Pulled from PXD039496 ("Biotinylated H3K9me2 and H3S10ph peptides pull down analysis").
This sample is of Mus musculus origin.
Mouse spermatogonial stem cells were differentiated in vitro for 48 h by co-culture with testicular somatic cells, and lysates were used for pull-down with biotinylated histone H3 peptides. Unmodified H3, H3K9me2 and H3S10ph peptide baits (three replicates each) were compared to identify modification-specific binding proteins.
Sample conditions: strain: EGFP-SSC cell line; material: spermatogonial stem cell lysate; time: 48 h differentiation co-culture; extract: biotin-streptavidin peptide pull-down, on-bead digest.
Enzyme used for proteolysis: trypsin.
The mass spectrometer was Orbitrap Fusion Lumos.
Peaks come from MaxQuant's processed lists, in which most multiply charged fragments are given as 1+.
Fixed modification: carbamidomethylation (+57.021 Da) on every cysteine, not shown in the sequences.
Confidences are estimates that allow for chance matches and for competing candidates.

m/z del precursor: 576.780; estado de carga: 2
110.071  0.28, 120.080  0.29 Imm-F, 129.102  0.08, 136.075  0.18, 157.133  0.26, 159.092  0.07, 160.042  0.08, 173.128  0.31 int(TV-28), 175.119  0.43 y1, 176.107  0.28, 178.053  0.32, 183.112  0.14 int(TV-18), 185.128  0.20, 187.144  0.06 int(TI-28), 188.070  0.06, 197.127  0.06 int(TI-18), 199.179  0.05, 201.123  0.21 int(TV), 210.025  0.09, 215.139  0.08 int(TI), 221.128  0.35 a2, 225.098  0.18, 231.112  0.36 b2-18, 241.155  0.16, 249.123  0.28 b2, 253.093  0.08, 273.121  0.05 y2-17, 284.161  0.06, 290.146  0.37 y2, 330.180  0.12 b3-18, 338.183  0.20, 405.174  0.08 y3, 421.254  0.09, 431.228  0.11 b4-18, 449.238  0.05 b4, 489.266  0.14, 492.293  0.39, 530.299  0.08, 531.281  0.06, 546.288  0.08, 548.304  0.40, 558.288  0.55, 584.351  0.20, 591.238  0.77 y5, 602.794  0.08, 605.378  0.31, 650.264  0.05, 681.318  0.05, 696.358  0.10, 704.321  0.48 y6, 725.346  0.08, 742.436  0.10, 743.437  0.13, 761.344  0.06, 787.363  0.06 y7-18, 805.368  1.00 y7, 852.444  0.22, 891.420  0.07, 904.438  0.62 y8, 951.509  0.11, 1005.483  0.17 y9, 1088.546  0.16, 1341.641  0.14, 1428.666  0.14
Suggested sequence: FTVTIGEDDR [firm, 99%]
Chemical formula: C49H77N13O19; Calculated mass: 1151.5459 Da; Bond coverage: 8 of 9; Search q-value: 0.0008; Taxon: Mus musculus; Neutral mass: 1151.545 Da; Residues the ladder does not order: G6-E7